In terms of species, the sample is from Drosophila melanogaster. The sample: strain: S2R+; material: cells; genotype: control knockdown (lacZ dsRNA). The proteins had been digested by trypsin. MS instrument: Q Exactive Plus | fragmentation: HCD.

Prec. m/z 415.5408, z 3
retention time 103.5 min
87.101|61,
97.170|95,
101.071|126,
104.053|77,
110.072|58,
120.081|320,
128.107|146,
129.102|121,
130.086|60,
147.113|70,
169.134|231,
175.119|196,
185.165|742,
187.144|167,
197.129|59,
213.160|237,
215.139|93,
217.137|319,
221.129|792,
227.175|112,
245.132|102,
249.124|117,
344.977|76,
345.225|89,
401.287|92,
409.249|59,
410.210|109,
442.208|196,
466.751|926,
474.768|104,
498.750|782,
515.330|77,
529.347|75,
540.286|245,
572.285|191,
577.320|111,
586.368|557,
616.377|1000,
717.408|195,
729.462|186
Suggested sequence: TFIEM(+15.99)FRER
Posterior probability: 99%
Modifications: oxidation on M5 | Chemical formula: C55H85N15O16S | Bonds covered: 4 of 8 | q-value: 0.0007 | Observed mass: 1243.601 Da | Residues whose order the peaks leave open: E4-E8
Interpreted peaks: 104.053 [M immonium] | 120.081 [F immonium] | 175.119 [y1+] | 221.129 [a2+] | 249.124 [b2+] | 410.210 [y6-CH4SO++] | 442.208 [y6++] | 466.751 [y7-CH4SO++] | 498.750 [y7++] | 540.286 [y8-CH4SO++] | 572.285 [y8++]
Likely also present: VLSQLLR (2+, m/z 414.77): 213.160 [b2+] | 401.287 [y3+] | 529.347 [y4+] | 616.377 [y5+] | 729.462 [y6+]